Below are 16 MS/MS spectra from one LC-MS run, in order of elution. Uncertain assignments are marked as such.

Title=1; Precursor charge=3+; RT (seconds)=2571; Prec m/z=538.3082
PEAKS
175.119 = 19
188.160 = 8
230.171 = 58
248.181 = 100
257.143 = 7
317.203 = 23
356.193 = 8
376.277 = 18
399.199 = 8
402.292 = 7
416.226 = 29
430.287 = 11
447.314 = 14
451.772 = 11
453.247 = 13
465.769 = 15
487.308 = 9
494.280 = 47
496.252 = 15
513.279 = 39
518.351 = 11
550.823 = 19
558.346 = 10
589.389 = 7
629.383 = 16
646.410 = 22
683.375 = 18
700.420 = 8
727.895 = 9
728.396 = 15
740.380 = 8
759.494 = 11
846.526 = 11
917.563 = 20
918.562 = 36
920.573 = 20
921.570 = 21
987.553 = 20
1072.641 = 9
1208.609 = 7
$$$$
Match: (+229.16)-APDIC(+57.02)GVVAAAIAR
Match probability: 0.60
Alternative assignments: (+229.16)-SAVTRNYSEK(+229.16) (0.10)
Ions assigned (best match):
y1 175.119
y4 430.287
y10 2+ 494.280
y11 2+ 550.823
y10 987.553

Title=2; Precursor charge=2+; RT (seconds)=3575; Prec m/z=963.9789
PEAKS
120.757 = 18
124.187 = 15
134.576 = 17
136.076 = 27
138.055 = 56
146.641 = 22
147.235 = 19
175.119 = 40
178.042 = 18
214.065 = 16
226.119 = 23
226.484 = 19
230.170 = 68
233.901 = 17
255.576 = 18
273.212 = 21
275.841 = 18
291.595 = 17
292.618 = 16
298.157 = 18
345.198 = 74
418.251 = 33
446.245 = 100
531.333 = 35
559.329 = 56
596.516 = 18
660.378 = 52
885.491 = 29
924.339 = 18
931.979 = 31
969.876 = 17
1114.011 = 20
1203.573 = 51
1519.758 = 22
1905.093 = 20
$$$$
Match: (+229.16)-DTITPQQSYVNM(+15.99)ER
Match probability: 0.90
Molecular formula: C78[13C]4H132N21[15N]O29S; Precursor mass error: +4.0 ppm; Share of listed intensity explained: 59%; Bond coverage: 6 of 13; Protein's organism: Mus musculus
Ions assigned:
immonium Y 136.076
y1 175.119
int(PQ) 226.119
whole tag 230.170
b1 345.198
a2 418.251
b2 446.245
a3 531.333
b3 559.329
b4 660.378
b6 885.491
p-CH4SO 2+ 931.979
y10-CH4SO 1203.573

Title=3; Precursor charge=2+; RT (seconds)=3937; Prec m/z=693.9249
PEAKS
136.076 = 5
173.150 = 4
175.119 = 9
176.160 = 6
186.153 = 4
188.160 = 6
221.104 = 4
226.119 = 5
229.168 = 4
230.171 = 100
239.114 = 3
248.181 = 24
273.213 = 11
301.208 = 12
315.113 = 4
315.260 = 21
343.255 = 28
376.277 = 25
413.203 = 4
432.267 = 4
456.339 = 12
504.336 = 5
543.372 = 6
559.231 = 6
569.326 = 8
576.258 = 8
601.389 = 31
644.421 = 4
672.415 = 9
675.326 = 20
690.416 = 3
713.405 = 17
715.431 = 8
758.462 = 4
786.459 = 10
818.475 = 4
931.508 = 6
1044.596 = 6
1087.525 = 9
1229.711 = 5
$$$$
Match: (+229.16)-IISENPQK(+229.16)
Match probability: 0.99
Molecular formula: C56[13C]8H109N13[15N]2O18; Precursor mass error: +4.9 ppm; Share of listed intensity explained: 59%; Bond coverage: 7 of 7; Protein's organism: Mus musculus
Ions assigned:
whole tag 230.171
a1 315.260
b1 343.255
y1 376.277
b2 456.339
y2 504.336
b3 543.372
y3 601.389
a4 644.421
b4 672.415
y4 715.431
a5 758.462
b5 786.459
y6 931.508
y7 1044.596

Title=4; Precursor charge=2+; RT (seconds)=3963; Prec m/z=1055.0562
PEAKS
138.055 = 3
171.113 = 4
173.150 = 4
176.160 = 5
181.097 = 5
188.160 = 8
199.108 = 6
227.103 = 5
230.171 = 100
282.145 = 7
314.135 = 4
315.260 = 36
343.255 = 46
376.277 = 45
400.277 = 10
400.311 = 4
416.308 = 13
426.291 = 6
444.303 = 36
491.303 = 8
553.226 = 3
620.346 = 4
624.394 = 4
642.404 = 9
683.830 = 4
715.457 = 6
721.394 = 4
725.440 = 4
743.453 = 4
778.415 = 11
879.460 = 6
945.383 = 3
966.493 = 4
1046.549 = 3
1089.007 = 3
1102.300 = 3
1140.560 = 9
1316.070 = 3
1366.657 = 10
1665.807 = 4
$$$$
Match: (+229.16)-LTPTTPESSSTGTEDK(+229.16)
Match probability: 0.99
Molecular formula: C83[13C]8H151N19[15N]2O35; Precursor mass error: +4.2 ppm; Share of listed intensity explained: 88%; Bond coverage: 12 of 15; Protein's organism: Mus musculus
Ions assigned:
int(TP-CO) 171.113
int(TP-H2O) 181.097
int(TP) 199.108
int(PE) 227.103
whole tag 230.171
int(PES) 314.135
a1 315.260
b1 343.255
y1 376.277
a2 416.308
b2-H2O 426.291
b2 444.303
y2 491.303
y3 620.346
b4-H2O 624.394
b4 642.404
y11 2+ 683.830
a5 715.457
y4 721.394
b5-H2O 725.440
b5 743.453
y5 778.415
y6 879.460
y7 966.493
p-NH3 2+ 1046.549
y9 1140.560
y11 1366.657
y14 1665.807

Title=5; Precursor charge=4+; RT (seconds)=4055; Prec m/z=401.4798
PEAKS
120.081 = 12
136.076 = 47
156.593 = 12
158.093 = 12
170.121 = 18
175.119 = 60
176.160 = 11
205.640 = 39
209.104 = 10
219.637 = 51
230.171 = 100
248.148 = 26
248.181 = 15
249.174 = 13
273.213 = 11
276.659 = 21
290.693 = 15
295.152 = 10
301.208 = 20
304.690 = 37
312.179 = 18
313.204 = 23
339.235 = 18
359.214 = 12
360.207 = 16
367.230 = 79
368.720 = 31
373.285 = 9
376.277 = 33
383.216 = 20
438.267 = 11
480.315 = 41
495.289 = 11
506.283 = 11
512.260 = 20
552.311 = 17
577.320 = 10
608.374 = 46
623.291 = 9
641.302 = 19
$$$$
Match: (+229.16)-HLQQLIEEAHR
Match probability: 0.99
Molecular formula: C67[13C]4H116N21[15N]O20; Precursor mass error: +3.7 ppm; Share of listed intensity explained: 56%; Bond coverage: 9 of 10; Protein's organism: Mus musculus
Ions assigned:
y2 2+ 156.593
y1-NH3 158.093
y1 175.119
int(AH) 209.104
whole tag 230.171
y2-NH3 295.152
b3 2+ 304.690
y2 312.179
a1 339.235
b4-NH3 2+ 360.207
b1 367.230
b4 2+ 368.720
y3 383.216
b2 480.315
y4 512.260
b3 608.374
y5-H2O 623.291
y5 641.302

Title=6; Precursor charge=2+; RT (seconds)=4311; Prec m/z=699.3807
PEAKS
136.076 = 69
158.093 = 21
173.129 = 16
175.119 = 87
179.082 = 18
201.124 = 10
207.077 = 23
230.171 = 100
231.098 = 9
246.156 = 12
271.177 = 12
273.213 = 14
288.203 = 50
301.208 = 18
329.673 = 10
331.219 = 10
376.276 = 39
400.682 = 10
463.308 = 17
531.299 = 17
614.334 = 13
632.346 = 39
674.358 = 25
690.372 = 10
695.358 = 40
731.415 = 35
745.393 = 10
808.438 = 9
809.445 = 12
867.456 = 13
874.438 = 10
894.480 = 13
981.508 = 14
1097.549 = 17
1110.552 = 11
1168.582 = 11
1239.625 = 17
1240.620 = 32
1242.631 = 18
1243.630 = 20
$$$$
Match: (+229.16)-ATETVYSEIR
Match probability: 0.99
Molecular formula: C58[13C]4H101N14[15N]O21; Precursor mass error: +4.8 ppm; Share of listed intensity explained: 63%; Bond coverage: 8 of 9; Protein's organism: Mus musculus
Ions assigned:
immonium Y 136.076
y1-NH3 158.093
int(TV-CO) 173.129
y1 175.119
int(TV) 201.124
whole tag 230.171
int(TE) 231.098
y2-NH3 271.177
a1 273.213
y2 288.203
b1 301.208
b3 531.299
b4-H2O 614.334
b4 632.346
p-H2O 2+ 690.372
b5 731.415
y7 867.456
b6 894.480
b7 981.508
y9 1097.549
b8 1110.552

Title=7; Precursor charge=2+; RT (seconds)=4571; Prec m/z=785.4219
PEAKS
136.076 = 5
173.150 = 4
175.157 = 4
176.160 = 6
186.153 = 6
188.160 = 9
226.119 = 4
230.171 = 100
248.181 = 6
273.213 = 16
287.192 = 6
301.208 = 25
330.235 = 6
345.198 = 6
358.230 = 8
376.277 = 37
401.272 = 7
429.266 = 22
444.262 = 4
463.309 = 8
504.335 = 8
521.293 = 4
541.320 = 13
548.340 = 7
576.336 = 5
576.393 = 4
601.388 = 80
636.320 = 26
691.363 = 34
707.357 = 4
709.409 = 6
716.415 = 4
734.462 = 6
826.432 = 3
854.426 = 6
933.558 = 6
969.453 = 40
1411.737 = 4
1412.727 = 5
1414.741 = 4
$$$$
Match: (+229.16)-AQFDYDPQK(+229.16)
Match probability: 0.99
Molecular formula: C66[13C]8H110N14[15N]2O21; Precursor mass error: +3.3 ppm; Share of listed intensity explained: 72%; Bond coverage: 8 of 8; Protein's organism: Mus musculus
Ions assigned:
immonium Y 136.076
int(PQ) 226.119
whole tag 230.171
a1 273.213
b1 301.208
y1 376.277
a2 401.272
b2 429.266
y2 504.335
a3 548.340
b3 576.336
y3 601.388
b4 691.363
y4 716.415
a5 826.432
b5 854.426
b6 969.453
Likely also present: (+229.16)-GAYDAQGTLSK(+229.16), charge 2, m/z 784.94; its peaks: b2 358.230, y2 463.309, b3 521.293, y3 576.393, b4 636.320, b5 707.357, y5 734.462, y7 933.558

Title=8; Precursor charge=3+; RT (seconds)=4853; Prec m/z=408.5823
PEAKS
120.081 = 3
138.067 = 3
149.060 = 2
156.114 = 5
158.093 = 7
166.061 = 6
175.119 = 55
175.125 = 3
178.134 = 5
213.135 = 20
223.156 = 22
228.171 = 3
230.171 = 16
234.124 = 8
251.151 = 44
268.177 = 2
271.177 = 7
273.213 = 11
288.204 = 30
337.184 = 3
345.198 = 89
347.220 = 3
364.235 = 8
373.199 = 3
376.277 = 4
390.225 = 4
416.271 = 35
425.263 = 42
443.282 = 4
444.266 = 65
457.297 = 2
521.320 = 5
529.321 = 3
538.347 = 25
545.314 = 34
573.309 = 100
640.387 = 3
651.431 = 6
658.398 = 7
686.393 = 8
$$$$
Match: (+229.16)-DVEILHLR
Match probability: 0.99
Molecular formula: C52[13C]4H95N14[15N]O15; Precursor mass error: +1.1 ppm; Share of listed intensity explained: 89%; Bond coverage: 7 of 7; Protein's organism: Mus musculus
Ions assigned:
y1-NH3 158.093
y1 175.119
y3 2+ 213.135
int(LH-CO) 223.156
whole tag 230.171
int(LH) 251.151
y2-NH3 271.177
y2 288.204
b1 345.198
int(ILH) 364.235
a2 416.271
y3 425.263
b2 444.266
y4-NH3 521.320
y4 538.347
a3 545.314
b3 573.309
y5 651.431
a4 658.398
b4 686.393

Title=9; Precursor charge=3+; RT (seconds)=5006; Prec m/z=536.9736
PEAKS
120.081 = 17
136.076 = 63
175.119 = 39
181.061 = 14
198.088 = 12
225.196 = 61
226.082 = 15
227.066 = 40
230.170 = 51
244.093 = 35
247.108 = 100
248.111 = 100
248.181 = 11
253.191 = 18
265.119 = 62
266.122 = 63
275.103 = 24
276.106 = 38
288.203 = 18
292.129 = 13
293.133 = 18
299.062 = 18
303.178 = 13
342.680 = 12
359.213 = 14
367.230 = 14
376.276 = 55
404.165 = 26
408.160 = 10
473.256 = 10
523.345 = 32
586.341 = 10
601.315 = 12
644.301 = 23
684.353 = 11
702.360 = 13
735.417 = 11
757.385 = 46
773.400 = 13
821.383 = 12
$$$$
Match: (+229.16)-ENQTAVDVFK(+229.16)
Match probability: 0.99
Molecular formula: C66[13C]8H119N15[15N]2O22; Precursor mass error: +4.0 ppm; Share of listed intensity explained: 19%; Bond coverage: 7 of 9; Protein's organism: Mus musculus
Ions assigned:
immonium F 120.081
whole tag 230.170
b1 359.213
y1 376.276
b2 473.256
y2 523.345
b3 601.315
b4-H2O 684.353
b4 702.360
b5 773.400

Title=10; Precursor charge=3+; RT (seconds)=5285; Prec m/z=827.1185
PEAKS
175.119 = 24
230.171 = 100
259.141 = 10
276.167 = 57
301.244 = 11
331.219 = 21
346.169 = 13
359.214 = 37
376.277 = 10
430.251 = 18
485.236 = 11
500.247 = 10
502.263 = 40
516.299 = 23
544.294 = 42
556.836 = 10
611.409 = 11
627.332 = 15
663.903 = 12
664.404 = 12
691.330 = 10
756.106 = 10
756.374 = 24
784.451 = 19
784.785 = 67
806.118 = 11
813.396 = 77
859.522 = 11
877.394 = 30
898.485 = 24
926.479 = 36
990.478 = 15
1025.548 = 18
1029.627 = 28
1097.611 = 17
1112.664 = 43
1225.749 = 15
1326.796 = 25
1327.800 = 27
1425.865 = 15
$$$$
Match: (+229.16)-EANM(+15.99)EGIVTIM(+15.99)GLK(+229.16)PETR
Match probability: 0.99
Molecular formula: C100[13C]8H185N25[15N]2O34S2; Precursor mass error: +4.4 ppm; Share of listed intensity explained: 76%; Bond coverage: 11 of 17; Protein's organism: Mus musculus
Ions assigned:
y1 175.119
whole tag 230.171
y2-NH3 259.141
y2 276.167
a1 331.219
b1 359.214
b2 430.251
y4-NH3 485.236
y4 502.263
a3 516.299
b3 544.294
b4-CH4SO 627.332
b4 691.330
b5-CH4SO 756.374
b6-CH4SO 813.396
y5 859.522
b6 877.394
b7-CH4SO 926.479
b7 990.478
y16 2+ 1025.548
y7 1029.627
y8-CH4SO 1112.664
y9-CH4SO 1225.749
y10-CH4SO 1326.796
y10-CH4SO 13C 1327.800
y11-CH4SO 1425.865

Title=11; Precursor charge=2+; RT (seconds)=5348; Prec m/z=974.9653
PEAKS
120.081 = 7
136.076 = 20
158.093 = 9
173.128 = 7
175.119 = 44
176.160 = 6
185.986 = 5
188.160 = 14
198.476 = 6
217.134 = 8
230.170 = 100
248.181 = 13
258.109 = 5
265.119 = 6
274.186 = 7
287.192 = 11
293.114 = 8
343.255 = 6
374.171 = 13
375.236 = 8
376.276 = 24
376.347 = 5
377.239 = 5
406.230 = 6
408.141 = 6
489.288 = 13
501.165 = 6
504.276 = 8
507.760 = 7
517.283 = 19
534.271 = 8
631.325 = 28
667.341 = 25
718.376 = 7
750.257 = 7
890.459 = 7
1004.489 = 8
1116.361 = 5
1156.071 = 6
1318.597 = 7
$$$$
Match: (+229.16)-GTENPFEYDYETVR
Match probability: 0.99
Molecular formula: C84[13C]4H126N19[15N]O30; Precursor mass error: +5.5 ppm; Share of listed intensity explained: 68%; Bond coverage: 9 of 13; Protein's organism: Mus musculus
Ions assigned:
immonium F 120.081
immonium Y 136.076
y1-NH3 158.093
y1 175.119
whole tag 230.170
int(EY-CO) 265.119
y2 274.186
b1 287.192
int(EY) 293.114
int(PFE) 374.171
y3 375.236
int(EYD) 408.141
a3 489.288
y4 504.276
b3 517.283
b4 631.325
y5 667.341
b7 1004.489
y10 1318.597

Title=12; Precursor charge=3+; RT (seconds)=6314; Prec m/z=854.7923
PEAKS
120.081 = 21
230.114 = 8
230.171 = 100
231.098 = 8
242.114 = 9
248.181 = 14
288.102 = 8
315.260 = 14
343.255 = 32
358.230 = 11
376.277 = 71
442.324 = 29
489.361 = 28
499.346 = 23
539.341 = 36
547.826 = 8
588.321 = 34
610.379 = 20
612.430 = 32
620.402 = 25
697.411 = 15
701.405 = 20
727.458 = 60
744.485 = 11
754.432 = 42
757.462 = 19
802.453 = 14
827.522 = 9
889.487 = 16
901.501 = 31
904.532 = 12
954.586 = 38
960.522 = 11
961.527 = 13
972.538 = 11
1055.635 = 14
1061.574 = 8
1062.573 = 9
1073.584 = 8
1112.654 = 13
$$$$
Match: (+229.16)-IVGLDQVTGM(+15.99)TETAFGSAYK(+229.16)
Match probability: 0.99
Molecular formula: C108[13C]8H186N24[15N]2O36S; Precursor mass error: +3.8 ppm; Share of listed intensity explained: 68%; Bond coverage: 16 of 19; Protein's organism: Mus musculus
Ions assigned:
immonium F 120.081
whole tag 230.171
int(TE) 231.098
a1 315.260
b1 343.255
y1 376.277
b2 442.324
b3 499.346
y2 539.341
y3 610.379
b4 612.430
y4 697.411
b5 727.458
y5 754.432
y6 901.501
b7 954.586
y7 972.538
b8 1055.635
y8 1073.584
b9 1112.654
Likely also present: (+229.16)-QTEITSATQNQLLFHMLK(+229.16), charge 3, m/z 854.48; its peaks: y2 489.361, b3 588.321, y3 620.402, b4 701.405, y4 757.462, b5 802.453, b6 889.487, y5 904.532, b7 960.522, b8 1061.574

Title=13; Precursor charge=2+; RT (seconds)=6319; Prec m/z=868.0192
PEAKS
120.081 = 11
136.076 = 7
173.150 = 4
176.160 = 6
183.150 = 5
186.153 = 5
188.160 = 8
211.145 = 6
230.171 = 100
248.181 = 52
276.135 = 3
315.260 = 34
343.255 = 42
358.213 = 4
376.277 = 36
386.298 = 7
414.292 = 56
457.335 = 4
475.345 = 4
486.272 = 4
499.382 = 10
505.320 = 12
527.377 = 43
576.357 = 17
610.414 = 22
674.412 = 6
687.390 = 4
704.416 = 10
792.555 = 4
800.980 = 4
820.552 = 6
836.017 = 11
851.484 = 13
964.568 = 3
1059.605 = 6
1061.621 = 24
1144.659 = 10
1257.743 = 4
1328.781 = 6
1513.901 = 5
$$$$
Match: (+229.16)-IALM(+15.99)PLFQAEK(+229.16)
Match probability: 0.99
Molecular formula: C75[13C]8H137N15[15N]2O20S; Precursor mass error: +4.8 ppm; Share of listed intensity explained: 83%; Bond coverage: 10 of 10; Protein's organism: Mus musculus
Ions assigned:
immonium F 120.081
int(PL-CO) 183.150
int(PL) 211.145
whole tag 230.171
int(FQ) 276.135
a1 315.260
b1 343.255
int(PLF) 358.213
y1 376.277
a2 386.298
b2 414.292
int(PLFQ) 486.272
a3 499.382
y2 505.320
b3 527.377
y3 576.357
b4-CH4SO 610.414
b4 674.412
y4-NH3 687.390
y4 704.416
b6-CH4SO 820.552
p-CH4SO 2+ 836.017
y5 851.484
y6 964.568
y7 1061.621
y8-CH4SO 1144.659
y9-CH4SO 1257.743
y10-CH4SO 1328.781

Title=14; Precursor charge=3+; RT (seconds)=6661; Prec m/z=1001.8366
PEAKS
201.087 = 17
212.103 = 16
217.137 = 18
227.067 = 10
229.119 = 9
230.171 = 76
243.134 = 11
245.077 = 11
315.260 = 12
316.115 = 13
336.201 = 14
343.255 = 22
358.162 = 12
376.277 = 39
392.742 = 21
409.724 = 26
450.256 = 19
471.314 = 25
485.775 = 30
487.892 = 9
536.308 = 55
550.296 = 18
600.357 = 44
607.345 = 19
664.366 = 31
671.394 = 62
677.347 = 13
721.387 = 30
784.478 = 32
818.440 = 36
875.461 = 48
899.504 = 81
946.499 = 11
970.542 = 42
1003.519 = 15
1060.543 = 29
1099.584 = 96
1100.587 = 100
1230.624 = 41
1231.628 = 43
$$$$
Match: (+229.16)-LQEALDAEMLEDEAGVGGAGPGGAC(+57.02)K(+229.16)
Match probability: 0.99
Molecular formula: C120[13C]8H209N31[15N]2O45S2; Precursor mass error: +5.0 ppm; Share of listed intensity explained: 89%; Bond coverage: 19 of 25
Ions assigned:
int(EA) 201.087
int(GPG) 212.103
int(ED-H2O) 227.067
int(LD) 229.119
whole tag 230.171
int(LE) 243.134
int(ED) 245.077
a1 315.260
int(DAE) 316.115
b1 343.255
int(LED) 358.162
y1 376.277
y6 2+ 409.724
b2 471.314
y2 536.308
b3 600.357
y3 607.345
y4 664.366
b4 671.394
y5 721.387
b5 784.478
y6 818.440
y7 875.461
b6 899.504
y8 946.499
b7 970.542
y9 1003.519
y10 1060.543
b8 1099.584
b8 13C 1100.587
b9 1230.624
b9 13C 1231.628

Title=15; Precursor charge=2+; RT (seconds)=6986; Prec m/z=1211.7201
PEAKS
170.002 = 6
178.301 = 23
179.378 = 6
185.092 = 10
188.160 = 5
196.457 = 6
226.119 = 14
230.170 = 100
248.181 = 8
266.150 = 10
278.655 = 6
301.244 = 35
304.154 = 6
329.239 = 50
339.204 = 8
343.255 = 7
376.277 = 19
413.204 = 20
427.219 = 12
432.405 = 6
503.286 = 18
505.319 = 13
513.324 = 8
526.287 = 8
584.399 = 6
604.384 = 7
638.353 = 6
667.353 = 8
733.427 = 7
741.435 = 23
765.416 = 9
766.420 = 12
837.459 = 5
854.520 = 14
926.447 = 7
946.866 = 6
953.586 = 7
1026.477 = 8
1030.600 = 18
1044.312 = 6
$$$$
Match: (+229.16)-VPSVEIVTPQLPTVEVEK(+229.16)
Match probability: 0.99
Molecular formula: C105[13C]8H190N22[15N]2O33; Precursor mass error: +5.0 ppm; Share of listed intensity explained: 63%; Bond coverage: 10 of 17; Protein's organism: Mus musculus
Ions assigned:
whole tag 230.170
a1 301.244
b1 329.239
int(PQL) 339.204
y1 376.277
int(PSVE) 413.204
int(PTVE) 427.219
y2 505.319
b3 513.324
int(PSVEI) 526.287
y3 604.384
y4 733.427
b5 741.435
b6 854.520
b7 953.586
y7 1030.600

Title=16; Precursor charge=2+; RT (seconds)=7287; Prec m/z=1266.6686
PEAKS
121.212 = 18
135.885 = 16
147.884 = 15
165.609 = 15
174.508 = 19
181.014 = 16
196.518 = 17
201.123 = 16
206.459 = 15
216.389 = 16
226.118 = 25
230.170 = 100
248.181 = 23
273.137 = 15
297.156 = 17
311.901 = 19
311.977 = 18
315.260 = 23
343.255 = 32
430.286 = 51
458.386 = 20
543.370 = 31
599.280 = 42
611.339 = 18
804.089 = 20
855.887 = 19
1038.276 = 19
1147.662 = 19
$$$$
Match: (+229.16)-ISLLQSEFPQAVYIDSYSSR
Match probability: 0.90
Molecular formula: C112[13C]4H179N26[15N]O36; Precursor mass error: +4.6 ppm; Share of listed intensity explained: 47%; Bond coverage: 5 of 19; Protein's organism: Mus musculus
Ions assigned:
whole tag 230.170
int(PQA) 297.156
a1 315.260
b1 343.255
b2 430.286
b3 543.370
y5 599.280
b8 1147.662

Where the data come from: Sample origin: Mus musculus. Recorded for this sample: material: spinal cord, Triton X-100 insoluble fraction; extract: 0.5% Triton X-100 insoluble fraction. Cleaved with trypsin. For these measurements the instrument was Orbitrap Fusion Lumos.